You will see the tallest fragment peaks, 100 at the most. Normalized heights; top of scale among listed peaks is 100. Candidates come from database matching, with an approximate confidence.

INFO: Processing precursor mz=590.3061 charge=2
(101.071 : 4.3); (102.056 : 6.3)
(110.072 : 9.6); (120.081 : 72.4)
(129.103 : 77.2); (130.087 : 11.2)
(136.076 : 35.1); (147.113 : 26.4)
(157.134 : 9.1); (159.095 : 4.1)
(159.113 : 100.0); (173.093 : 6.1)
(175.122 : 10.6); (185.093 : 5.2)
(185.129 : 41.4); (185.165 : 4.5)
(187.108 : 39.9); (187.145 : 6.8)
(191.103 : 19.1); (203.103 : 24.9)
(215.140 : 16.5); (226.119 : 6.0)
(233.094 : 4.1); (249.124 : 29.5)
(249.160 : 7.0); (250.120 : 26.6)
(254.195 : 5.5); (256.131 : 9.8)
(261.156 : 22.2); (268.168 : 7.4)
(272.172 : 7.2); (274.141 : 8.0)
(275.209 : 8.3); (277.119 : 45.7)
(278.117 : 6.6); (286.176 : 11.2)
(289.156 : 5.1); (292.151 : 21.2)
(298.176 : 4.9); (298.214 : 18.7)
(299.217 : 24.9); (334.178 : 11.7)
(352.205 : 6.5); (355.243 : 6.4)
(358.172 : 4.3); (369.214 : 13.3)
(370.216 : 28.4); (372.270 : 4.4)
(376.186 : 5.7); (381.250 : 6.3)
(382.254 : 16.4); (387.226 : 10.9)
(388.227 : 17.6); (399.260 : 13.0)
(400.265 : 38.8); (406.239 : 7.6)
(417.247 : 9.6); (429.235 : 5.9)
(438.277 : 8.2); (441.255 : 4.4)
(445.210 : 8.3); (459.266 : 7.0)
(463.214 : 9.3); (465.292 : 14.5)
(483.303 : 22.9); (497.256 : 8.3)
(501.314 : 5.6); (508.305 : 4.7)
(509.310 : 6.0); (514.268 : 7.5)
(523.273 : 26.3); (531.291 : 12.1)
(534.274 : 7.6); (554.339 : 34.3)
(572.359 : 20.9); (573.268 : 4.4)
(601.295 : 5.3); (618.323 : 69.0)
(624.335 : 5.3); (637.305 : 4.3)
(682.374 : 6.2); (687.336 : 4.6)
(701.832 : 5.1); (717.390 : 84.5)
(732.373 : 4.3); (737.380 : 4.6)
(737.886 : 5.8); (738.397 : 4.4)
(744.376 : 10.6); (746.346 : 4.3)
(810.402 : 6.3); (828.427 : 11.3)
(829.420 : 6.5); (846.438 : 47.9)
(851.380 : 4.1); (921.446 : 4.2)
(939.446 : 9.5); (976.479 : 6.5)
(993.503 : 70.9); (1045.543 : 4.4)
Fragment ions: 147.113 y1 +K | 261.156 y2 +N | 417.247 y4 +GV | 531.291 y5 +N | 618.323 y6 +S | 717.390 y7 +V | 846.438 y8 +E | 993.503 y9 +F | 497.256 y9²⁺ | 187.108 b2 +SV | 334.178 b3 +F | 129.103 y1-H2O | 130.087 y1-NH3 | 514.268 y5-NH3 | 601.295 y6-NH3 | 828.427 y8-H2O | 976.479 y9-NH3 | 445.210 b4-H2O | 159.113 a2 | 358.172 int. VSNG | 376.186 int. VFE | 102.056 imm E | 120.081 imm F
ID: SVFEVSNGVNK (very strong)
Monoisotopic mass: 1178.5932 Da; Precursor error: +3.8 ppm; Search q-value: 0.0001; Protein match: Cysteine--tRNA ligase (cysS, Q6LYD1); Species: Methanococcus maripaludis; Observed mass: 1178.598 Da

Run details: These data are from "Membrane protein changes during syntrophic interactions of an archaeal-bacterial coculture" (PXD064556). The study covers Nitratidesulfovibrio vulgaris str. Hildenborough and Methanococcus maripaludis S2. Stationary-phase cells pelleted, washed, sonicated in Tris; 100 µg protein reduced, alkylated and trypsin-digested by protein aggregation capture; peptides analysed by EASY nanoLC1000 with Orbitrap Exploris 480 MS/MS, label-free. Sample details: treatment: monoculture; material: whole cells; medium: CCMA medium, anaerobic, 37 °C; time: stationary phase. Protease: trypsin. Tandem mass spectra were obtained on Orbitrap Exploris 480 by means of HCD fragmentation.